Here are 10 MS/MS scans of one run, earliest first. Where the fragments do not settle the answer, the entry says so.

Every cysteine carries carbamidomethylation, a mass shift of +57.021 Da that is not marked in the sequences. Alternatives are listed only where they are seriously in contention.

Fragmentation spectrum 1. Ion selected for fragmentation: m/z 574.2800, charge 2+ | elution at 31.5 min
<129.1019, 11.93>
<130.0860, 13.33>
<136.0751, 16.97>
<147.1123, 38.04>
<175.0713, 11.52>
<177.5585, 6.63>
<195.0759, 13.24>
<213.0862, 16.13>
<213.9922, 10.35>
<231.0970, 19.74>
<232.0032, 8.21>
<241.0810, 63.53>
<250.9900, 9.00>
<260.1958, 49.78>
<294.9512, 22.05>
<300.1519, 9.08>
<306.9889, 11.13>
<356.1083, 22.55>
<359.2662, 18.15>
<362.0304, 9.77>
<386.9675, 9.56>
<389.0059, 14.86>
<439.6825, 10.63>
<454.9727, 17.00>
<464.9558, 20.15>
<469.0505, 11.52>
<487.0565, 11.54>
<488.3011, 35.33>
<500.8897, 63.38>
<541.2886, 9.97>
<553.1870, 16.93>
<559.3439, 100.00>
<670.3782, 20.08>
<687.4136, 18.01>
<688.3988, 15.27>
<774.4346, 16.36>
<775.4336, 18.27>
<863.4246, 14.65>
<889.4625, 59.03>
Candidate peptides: {"EEDSQAEVLK": "99%"}
Chemical formula: C47H78N12O21
Matched intensity: 54%
Cleavages seen: 7 of 9
Peak annotations: 559.34 (y5); 241.08 (b2-H2O); 889.46 (y8); 260.20 (y2); 147.11 (y1); 488.30 (y4); 356.11 (b3-H2O); 670.38 (y6-NH3); 231.10 (a2); 359.27 (y3); 774.43 (y7); 130.09 (y1-NH3); 129.10 (y1-H2O)

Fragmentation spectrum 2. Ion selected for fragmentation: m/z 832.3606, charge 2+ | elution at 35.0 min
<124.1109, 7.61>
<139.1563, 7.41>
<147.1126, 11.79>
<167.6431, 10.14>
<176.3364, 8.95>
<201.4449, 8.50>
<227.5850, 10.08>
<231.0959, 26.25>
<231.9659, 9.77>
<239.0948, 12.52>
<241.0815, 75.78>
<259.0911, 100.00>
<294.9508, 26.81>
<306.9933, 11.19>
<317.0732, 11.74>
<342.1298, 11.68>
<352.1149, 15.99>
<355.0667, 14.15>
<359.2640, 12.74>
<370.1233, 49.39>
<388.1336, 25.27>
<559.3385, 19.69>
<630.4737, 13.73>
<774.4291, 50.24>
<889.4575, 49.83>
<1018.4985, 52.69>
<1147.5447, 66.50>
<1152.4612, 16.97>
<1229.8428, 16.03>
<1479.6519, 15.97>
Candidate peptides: {"EEEEEEDSQAEVLK": "99%"}
Chemical formula: C67H106N16O33
Matched intensity: 70%
Cleavages seen: 9 of 13
Peak annotations: 259.09 (b2); 241.08 (b2-H2O); 1147.54 (y10); 1018.50 (y9); 774.43 (y7); 889.46 (y8); 370.12 (b3-H2O); 231.10 (a2); 388.13 (b3); 559.34 (y5); 359.26 (y3); 147.11 (y1)

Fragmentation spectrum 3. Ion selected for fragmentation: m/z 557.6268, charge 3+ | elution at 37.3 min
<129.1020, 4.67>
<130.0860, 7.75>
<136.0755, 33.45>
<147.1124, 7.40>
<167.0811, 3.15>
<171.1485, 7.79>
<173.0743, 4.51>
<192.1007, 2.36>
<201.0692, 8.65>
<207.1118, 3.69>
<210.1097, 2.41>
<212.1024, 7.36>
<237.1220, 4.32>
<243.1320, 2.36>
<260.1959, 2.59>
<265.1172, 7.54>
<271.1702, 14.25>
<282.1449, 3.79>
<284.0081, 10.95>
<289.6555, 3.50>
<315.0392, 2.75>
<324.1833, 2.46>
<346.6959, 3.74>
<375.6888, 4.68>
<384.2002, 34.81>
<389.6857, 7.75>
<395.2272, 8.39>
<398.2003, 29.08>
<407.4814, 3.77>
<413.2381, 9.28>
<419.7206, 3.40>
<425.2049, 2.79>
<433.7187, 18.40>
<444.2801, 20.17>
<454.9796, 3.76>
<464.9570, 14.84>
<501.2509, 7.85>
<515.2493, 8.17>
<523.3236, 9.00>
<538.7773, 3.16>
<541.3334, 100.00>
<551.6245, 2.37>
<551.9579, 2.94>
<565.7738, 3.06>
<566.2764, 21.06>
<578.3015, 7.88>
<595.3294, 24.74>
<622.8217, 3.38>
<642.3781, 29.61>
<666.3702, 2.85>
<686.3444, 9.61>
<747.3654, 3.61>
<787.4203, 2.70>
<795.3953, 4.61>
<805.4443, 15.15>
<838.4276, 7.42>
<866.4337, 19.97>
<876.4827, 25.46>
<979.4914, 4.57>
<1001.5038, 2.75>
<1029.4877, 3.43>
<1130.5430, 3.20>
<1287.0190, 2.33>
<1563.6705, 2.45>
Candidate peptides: {"[Acetyl]-KRPNPCAYTPPSLK": "98%"}
Chemical formula: C74H119N21O21S
Matched intensity: 63%
Cleavages seen: 7 of 13
Peak annotations: 541.33 (y5); 136.08 (immonium Y); 642.38 (y6); 398.20 (b6 2+); 876.48 (y8); 444.28 (y4); 866.43 (b7); 433.72 (b7 2+); 805.44 (y7); 271.17 (y5 2+); 523.32 (y5-H2O); 395.23 (internal-PPSL); 515.25 (b8 2+); 130.09 (y1-NH3); 389.69 (b6-NH3 2+); 265.12 (internal-YT); 147.11 (y1); 212.10 (internal-PN); 129.10 (y1-H2O); 795.40 (b6); 237.12 (internal-YT-CO); 282.14 (internal-PPS); 1029.49 (b8); 1130.54 (b9); 565.77 (b9 2+); 551.96 (parent-NH3 3+); 425.20 (b7-NH3 2+); 1001.50 (a8); 260.20 (y2); 551.62 (parent-H2O 3+)

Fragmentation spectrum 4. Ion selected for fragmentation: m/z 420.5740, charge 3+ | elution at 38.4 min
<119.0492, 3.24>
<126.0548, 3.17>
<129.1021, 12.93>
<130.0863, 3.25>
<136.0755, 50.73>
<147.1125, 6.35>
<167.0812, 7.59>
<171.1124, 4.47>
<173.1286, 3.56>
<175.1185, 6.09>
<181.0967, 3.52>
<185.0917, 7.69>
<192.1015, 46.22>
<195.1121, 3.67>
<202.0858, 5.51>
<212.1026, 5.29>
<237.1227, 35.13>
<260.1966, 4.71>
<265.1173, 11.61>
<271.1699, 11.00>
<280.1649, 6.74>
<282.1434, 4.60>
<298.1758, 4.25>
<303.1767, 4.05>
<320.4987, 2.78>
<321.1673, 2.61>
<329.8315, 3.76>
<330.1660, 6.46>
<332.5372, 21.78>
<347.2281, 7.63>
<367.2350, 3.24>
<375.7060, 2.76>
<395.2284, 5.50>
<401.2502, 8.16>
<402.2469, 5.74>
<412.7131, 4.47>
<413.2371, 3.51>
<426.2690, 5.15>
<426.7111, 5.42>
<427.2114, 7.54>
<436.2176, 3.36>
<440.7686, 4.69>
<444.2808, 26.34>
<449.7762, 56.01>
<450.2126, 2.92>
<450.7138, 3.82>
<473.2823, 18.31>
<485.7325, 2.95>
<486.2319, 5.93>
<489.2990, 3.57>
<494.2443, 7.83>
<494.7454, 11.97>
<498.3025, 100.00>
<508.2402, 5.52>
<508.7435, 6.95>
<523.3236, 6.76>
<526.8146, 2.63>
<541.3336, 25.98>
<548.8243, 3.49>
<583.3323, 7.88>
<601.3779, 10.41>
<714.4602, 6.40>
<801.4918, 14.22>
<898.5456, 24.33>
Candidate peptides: {"YTPPSLKAVQR": "99%"}
Chemical formula: C57H94N16O16
Matched intensity: 62%
Cleavages seen: 10 of 10
Peak annotations: 498.30 (y9 2+); 449.78 (y8 2+); 136.08 (immonium Y); 237.12 (a2); 898.55 (y8); 332.54 (y9 3+); 473.28 (y4); 801.49 (y7); 265.12 (b2); 601.38 (y5); 401.25 (y7 2+); 185.09 (internal-PS); 167.08 (internal-PS-H2O); 523.32 (internal-PPSLK); 280.16 (internal-PSL-H2O); 714.46 (y6); 175.12 (y1); 402.25 (y3); 395.23 (internal-PPSL); 426.27 (internal-PSLK); 440.77 (y8-H2O 2+); 282.14 (internal-PPS); 171.11 (internal-AV); 298.18 (internal-PSL); 303.18 (y2); 195.11 (internal-PP); 489.30 (y9-H2O 2+); 548.82 (y10 2+)

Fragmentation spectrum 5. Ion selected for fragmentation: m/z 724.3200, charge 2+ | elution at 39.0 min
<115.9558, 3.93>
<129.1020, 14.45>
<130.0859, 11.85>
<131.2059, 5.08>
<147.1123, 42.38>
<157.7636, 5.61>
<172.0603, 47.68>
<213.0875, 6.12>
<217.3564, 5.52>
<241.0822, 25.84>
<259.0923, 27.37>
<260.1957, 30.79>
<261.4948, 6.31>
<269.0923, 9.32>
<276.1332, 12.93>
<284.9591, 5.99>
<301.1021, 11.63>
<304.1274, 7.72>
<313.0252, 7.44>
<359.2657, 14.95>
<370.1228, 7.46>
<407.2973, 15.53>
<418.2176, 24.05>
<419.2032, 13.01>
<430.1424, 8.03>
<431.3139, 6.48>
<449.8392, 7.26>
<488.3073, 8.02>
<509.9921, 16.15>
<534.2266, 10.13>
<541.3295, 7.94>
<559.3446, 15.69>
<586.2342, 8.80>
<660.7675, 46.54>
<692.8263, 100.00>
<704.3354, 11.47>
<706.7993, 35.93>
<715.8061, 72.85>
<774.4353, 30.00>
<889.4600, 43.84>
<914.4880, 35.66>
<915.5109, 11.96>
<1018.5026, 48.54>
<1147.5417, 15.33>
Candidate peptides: {"[Acetyl]-EEEEDSQAEVLK": "99%"}
Chemical formula: C59H94N14O28
Matched intensity: 53%
Cleavages seen: 10 of 11
Peak annotations: 715.81 (parent-NH3 2+); 1018.50 (y9); 172.06 (b1); 889.46 (y8); 147.11 (y1); 260.20 (y2); 774.44 (y7); 259.09 (internal-EE); 241.08 (internal-EE-H2O); 559.34 (y5); 1147.54 (y10); 359.27 (y3); 129.10 (y1-H2O); 130.09 (y1-NH3); 301.10 (b2); 430.14 (b3); 488.31 (y4); 541.33 (y5-H2O)

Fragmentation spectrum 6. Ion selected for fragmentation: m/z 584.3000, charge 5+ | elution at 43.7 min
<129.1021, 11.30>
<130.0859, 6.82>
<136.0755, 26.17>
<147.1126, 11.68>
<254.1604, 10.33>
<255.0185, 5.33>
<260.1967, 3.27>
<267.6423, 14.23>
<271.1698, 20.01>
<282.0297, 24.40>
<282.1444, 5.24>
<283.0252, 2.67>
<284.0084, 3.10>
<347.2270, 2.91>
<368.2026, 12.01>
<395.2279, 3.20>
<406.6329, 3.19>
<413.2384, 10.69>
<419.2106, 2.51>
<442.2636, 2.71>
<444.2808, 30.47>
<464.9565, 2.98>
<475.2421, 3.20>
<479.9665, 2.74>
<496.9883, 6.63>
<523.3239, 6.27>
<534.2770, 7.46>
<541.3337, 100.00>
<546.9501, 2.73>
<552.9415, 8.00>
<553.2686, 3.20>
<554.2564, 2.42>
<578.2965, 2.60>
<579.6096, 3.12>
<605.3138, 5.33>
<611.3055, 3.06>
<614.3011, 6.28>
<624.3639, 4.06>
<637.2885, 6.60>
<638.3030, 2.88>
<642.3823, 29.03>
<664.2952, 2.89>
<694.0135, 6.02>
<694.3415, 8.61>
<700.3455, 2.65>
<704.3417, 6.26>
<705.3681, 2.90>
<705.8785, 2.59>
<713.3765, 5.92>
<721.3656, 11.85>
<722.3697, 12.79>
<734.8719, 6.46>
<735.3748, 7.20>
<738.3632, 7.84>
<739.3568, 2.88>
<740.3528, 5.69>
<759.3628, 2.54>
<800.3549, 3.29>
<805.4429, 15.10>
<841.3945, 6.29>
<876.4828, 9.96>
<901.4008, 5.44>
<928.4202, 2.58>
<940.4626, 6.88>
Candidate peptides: {"Q[Deamidated]RASGEGHHLKSKRPNPCAYTPPSLK": "45%", "QRASGEGHHLKSKRPN[Deamidated]PCAYTPPSLK": "35%", "QRASGEGHHLKSKRPNPCAYTPPSLK isolated at M+1": "10%"}
Peak annotations for the leading candidate: 541.33 (y5); 444.28 (y4); 642.38 (y6); 136.08 (immonium Y); 271.17 (y5 2+); 805.44 (y7); 368.20 (internal-RPN); 147.11 (y1); 129.10 (y1-H2O); 254.16 (internal-RP); 876.48 (y8); 130.09 (y1-NH3); 523.32 (y5-H2O); 282.14 (internal-PPS); 624.36 (y6-H2O); 260.20 (y2); 395.23 (internal-PPSL); 347.23 (y3)

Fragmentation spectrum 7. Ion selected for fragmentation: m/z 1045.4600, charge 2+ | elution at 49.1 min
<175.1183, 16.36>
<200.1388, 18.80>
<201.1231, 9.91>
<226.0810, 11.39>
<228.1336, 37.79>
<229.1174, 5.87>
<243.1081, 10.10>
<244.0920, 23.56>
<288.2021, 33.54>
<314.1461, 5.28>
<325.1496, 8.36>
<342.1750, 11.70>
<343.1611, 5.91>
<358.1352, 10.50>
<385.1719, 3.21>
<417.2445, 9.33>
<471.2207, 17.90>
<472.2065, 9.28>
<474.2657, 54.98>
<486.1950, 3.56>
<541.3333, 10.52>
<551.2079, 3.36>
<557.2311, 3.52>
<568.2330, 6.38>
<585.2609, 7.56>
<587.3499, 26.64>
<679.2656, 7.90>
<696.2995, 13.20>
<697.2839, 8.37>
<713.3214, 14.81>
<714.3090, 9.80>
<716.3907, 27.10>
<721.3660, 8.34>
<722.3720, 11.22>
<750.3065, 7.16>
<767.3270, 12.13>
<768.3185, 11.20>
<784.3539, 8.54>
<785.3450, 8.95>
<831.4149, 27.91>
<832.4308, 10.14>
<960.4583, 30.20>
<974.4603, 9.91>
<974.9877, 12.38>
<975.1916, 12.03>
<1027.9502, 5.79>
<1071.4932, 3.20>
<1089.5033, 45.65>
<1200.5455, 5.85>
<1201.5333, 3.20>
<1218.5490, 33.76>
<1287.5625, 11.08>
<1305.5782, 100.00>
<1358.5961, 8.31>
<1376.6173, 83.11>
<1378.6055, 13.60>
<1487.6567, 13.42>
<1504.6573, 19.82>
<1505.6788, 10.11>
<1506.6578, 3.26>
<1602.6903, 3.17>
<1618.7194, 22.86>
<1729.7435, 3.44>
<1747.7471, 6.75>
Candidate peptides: {"NLNENQASEEEDELGELR isolated at M+1": "55%", "N[Deamidated]LNENQASEEEDELGELR": "25%", "NLN[Deamidated]ENQASEEEDELGELR": "5%"}
Peak annotations for the leading candidate: 1305.58 (y11); 1376.62 (y12); 474.27 (y4); 1089.50 (y9); 228.13 (b2); 1218.55 (y10); 288.20 (y2); 960.46 (y8); 831.41 (y7); 716.39 (y6); 587.35 (y5); 244.09 (internal-NE); 1618.72 (y14); 1504.66 (y13); 200.14 (a2); 471.22 (b4); 175.12 (y1); 713.32 (b6); 1487.66 (y13-NH3); 696.30 (b6-NH3); 767.33 (b7-NH3); 342.18 (b3); 226.08 (internal-NE-H2O); 1287.56 (y11-H2O); 358.14 (internal-NEN); 243.11 (internal-NQ); 417.24 (y3); 784.35 (b7); 325.15 (b3-NH3); 1358.60 (y12-H2O); 585.26 (b5); 1747.75 (y15); 568.23 (b5-NH3); 1200.55 (y10-H2O); 314.15 (internal-NQA); 486.20 (internal-NENQ); 1729.74 (y15-H2O); 1071.49 (y9-H2O); 1201.53 (y10-NH3)

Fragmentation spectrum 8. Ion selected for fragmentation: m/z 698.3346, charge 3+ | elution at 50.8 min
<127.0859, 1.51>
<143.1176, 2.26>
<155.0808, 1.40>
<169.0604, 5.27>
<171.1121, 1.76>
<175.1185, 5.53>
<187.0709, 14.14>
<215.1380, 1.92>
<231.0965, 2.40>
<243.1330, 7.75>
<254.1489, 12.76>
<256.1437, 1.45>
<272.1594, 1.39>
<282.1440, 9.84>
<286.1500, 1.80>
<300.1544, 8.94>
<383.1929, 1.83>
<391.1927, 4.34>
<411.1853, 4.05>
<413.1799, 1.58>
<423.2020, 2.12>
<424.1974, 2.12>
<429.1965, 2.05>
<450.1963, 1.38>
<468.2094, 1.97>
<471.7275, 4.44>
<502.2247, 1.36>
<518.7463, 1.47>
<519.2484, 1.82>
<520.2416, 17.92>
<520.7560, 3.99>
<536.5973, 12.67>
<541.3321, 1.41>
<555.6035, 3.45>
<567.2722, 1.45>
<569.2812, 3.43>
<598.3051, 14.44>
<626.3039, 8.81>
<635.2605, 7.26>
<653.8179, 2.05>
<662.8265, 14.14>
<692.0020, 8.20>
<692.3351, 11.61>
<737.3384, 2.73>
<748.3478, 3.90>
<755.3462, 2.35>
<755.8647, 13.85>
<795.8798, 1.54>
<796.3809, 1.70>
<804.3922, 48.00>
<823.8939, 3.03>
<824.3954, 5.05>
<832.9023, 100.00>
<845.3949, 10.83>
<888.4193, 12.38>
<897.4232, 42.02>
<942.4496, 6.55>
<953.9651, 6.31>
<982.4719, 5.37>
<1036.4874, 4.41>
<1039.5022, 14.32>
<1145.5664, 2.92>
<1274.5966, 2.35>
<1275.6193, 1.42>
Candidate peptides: {"Q[Deamidated]GLEGPWERPPPLDESER": "99%"}
Chemical formula: C91H137N25O32
Matched intensity: 82%
Cleavages seen: 15 of 17
Peak annotations: 832.90 (y14 2+); 804.39 (y13 2+); 897.42 (y15 2+); 598.31 (y10 2+); 1039.50 (y9); 187.07 (b2); 662.83 (y11 2+); 755.86 (y12 2+); 888.42 (y15-H2O 2+); 692.34 (parent-H2O 3+); 845.39 (y7); 282.14 (b3-H2O); 300.15 (b3); 243.13 (internal-LE); 635.26 (y5); 942.45 (y8); 953.97 (y16 2+); 175.12 (y1); 982.47 (y17 2+); 169.06 (b2-H2O); 824.40 (y14-NH3 2+); 471.73 (y8 2+); 1036.49 (b9-H2O); 391.19 (y3); 411.19 (b4-H2O); 748.35 (y6); 569.28 (internal-PWER); 823.89 (y14-H2O 2+); 143.12 (internal-GL-CO); 423.20 (y7 2+); 429.20 (b4); 653.82 (y11-H2O 2+); 468.21 (b5-H2O); 215.14 (internal-LE-CO); 519.25 (b9-H2O 2+ iso1); 286.15 (y2-H2O); 171.11 (internal-GL); 796.38 (y13-NH3 2+ iso1); 413.18 (internal-PWE); 795.88 (y13-NH3 2+); 127.09 (internal-GP-CO); 518.75 (b9-H2O 2+); 567.27 (b10-H2O 2+); 155.08 (internal-GP); 272.16 (a3); 502.22 (y4-H2O)

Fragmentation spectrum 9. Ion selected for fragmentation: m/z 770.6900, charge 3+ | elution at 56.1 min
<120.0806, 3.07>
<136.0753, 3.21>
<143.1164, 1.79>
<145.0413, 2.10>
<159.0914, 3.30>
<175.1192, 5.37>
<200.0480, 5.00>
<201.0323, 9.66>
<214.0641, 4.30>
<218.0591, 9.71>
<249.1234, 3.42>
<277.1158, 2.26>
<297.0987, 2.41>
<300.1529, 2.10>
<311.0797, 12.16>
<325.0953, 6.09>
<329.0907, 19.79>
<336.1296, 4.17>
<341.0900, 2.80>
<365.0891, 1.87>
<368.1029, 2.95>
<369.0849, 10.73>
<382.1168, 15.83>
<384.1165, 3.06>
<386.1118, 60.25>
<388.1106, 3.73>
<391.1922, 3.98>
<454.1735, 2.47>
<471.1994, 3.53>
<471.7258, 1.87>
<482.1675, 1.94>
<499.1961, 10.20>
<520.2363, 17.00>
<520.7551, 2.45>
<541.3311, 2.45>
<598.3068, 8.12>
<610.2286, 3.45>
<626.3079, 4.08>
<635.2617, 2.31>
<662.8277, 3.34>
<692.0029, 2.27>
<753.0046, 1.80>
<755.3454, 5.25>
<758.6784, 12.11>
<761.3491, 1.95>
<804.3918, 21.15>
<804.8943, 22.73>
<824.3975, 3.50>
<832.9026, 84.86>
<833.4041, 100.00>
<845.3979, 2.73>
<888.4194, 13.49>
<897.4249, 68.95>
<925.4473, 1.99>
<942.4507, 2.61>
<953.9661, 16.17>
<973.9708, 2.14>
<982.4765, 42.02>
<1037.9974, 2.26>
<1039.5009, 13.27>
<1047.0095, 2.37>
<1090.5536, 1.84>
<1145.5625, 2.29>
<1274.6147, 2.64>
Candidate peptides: {"CGQGLEGPWERPPPLDESER isolated at M+1": "85%"}
Chemical formula: C98H149N29O34S
Matched intensity: 78%
Cleavages seen: 15 of 19
Peak annotations: 833.40 (y14 2+ iso1); 832.90 (y14 2+); 897.42 (y15 2+); 386.11 (b4-NH3); 982.48 (y17 2+); 804.89 (y13 2+ iso1); 804.39 (y13 2+); 329.09 (b3-NH3); 520.24 (y4); 953.97 (y16 2+); 888.42 (y15-H2O 2+); 1039.50 (y9); 499.20 (b5-NH3); 218.06 (b2); 598.31 (y10 2+); 175.12 (y1); 200.05 (b2-H2O); 391.19 (y3); 824.40 (y14-NH3 2+); 662.83 (y11 2+); 159.09 (immonium W); 845.40 (y7); 942.45 (y8); 635.26 (y5); 1038.00 (y18-NH3 2+); 973.97 (y17-NH3 2+); 300.15 (internal-GLE); 471.73 (y8 2+)

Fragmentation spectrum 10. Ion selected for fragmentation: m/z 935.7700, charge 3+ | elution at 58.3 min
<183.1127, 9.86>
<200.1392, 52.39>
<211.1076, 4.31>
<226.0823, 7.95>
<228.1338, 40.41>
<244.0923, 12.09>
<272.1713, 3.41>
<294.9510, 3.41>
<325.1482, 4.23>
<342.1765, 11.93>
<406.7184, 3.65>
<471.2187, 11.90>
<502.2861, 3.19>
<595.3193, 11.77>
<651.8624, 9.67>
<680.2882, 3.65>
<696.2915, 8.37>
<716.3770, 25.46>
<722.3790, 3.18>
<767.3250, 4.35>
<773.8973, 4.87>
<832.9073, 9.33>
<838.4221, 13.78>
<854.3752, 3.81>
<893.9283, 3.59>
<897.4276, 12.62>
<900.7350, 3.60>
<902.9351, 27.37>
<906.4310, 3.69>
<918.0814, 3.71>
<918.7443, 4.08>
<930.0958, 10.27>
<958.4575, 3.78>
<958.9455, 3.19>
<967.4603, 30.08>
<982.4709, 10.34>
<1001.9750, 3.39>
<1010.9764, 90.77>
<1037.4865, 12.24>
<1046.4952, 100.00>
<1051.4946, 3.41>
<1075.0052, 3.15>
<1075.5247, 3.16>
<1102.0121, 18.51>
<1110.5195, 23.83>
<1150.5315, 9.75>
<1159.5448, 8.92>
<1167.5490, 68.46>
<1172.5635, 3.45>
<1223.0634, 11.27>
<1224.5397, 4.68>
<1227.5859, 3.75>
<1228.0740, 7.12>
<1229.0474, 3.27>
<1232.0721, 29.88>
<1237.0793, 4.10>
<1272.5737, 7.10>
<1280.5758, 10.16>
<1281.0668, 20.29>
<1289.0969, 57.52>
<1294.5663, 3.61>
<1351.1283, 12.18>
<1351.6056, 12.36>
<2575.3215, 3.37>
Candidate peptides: {"NLNENQASEEEDELGELRELGYPR isolated at M+1": "90%"}
Chemical formula: C116H182N34O47
Matched intensity: 82%
Cleavages seen: 16 of 23
Peak annotations: 1046.50 (y18 2+); 1010.98 (y17 2+); 1167.55 (y20 2+); 1289.10 (y22 2+); 200.14 (a2); 228.13 (b2); 967.46 (y16 2+); 1232.07 (y21 2+); 902.94 (y15 2+); 716.38 (y12 2+); 1110.52 (y19 2+); 1281.07 (y22-NH3 2+ iso1); 1102.01 (y19-NH3 2+); 838.42 (y14 2+); 897.43 (y23 3+); 1037.49 (y18-H2O 2+); 244.09 (internal-NE); 342.18 (b3); 471.22 (b4); 595.32 (y10 2+); 1223.06 (y21-H2O 2+); 1280.58 (y22-NH3 2+); 651.86 (y11 2+); 696.29 (b6-NH3); 226.08 (internal-NE-H2O); 773.90 (y13 2+); 767.33 (b7-NH3); 211.11 (b2-NH3); 325.15 (b3-NH3); 958.46 (y16-H2O 2+); 893.93 (y15-H2O 2+); 272.17 (y2); 1001.98 (y17-H2O 2+); 958.95 (y16-NH3 2+); 502.29 (y8 2+)

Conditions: Sample organism: Homo sapiens. The fragmentation method was HCD.